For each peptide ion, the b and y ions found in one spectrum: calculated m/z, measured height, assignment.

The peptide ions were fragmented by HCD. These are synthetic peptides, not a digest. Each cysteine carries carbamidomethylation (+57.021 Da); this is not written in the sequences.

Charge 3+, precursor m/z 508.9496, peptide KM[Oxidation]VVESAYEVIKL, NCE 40
132.102[27] (y1), 237.641[2] (b4++), 260.197[100] (y2), 276.138[9] (b2), 345.678[2] (b6++), 373.281[26] (y3),
375.206[16] (b3), 382.731[2] (y6++), 472.349[19] (y4), 474.274[22] (b4), 527.250[5] (b9++), 601.392[20] (y5),
603.317[13] (b5), 690.349[15] (b6), 697.373[13] (b12++), 761.386[25] (b7), 764.455[9] (y6), 924.450[3] (b8),
1053.492[4] (b9)

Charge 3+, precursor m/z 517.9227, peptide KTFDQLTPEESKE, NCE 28
148.060[5] (y1), 230.150[1] (b2), 276.155[3] (y2), 310.656[6] (b5++), 359.666[83] (y6++), 363.187[7] (y3),
367.198[4] (b6++), 377.218[1] (b3), 410.190[8] (y7++), 417.721[31] (b7++), 492.230[11] (y4), 588.275[1] (y10++),
620.304[31] (b5), 718.325[100] (y6), 733.388[40] (b6), 819.373[9] (y7), 834.436[16] (b7), 932.457[1] (y8)

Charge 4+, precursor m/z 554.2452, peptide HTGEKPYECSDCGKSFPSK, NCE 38
147.113[68] (y1), 234.145[32] (y2), 239.114[66] (b2), 331.198[100] (y3), 425.178[25] (b4), 455.726[21] (y8++),
478.266[15] (y4), 553.273[22] (b5), 565.298[38] (y5), 652.764[16] (b11++), 701.292[17] (y12++), 750.414[24] (y7),
761.290[14] (b13++), 831.350[22] (y14++), 1112.504[22] (y10), 1272.535[15] (y11)

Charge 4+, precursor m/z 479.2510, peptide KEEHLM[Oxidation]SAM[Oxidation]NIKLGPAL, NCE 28
132.102[100] (y1), 203.139[15] (y2), 300.192[4] (y3), 319.169[4] (b5++), 392.687[7] (b6++), 436.203[5] (b7++),
471.721[11] (b8++), 524.246[5] (b4), 538.937[98] (b14+++), 545.239[20] (b9++), 571.288[10] (b15+++), 594.967[31] (b16+++),
595.967[5] (y16+++), 598.392[18] (y6), 602.260[38] (b10++), 637.330[4] (b5), 658.802[32] (b11++), 722.850[4] (b12++),
779.392[2] (b13++), 784.366[3] (b6), 807.903[8] (b14++)

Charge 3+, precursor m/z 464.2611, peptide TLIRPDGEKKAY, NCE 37
182.081[69] (y1), 215.139[40] (b2), 253.118[42] (y2), 348.190[10] (y6++), 381.213[55] (y3), 441.738[13] (b8++),
509.308[20] (y4), 532.280[16] (y9++), 588.822[100] (y10++), 605.351[6] (b11++), 645.364[24] (y11++), 695.372[9] (y6),
696.404[21] (b6), 753.425[19] (b7), 882.468[17] (b8), 907.452[20] (y8), 1010.563[11] (b9)

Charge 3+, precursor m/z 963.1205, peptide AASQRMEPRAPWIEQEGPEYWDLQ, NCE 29
147.076[100] (y1), 260.160[29] (y2), 747.885[18] (b13++), 774.356[25] (b7), 812.407[18] (b14++), 876.436[20] (b15++),
940.957[43] (b16++), 969.468[37] (b17++), 1082.516[58] (b19++), 1164.047[51] (b20++), 1314.600[94] (b22++), 1371.142[19] (b23++)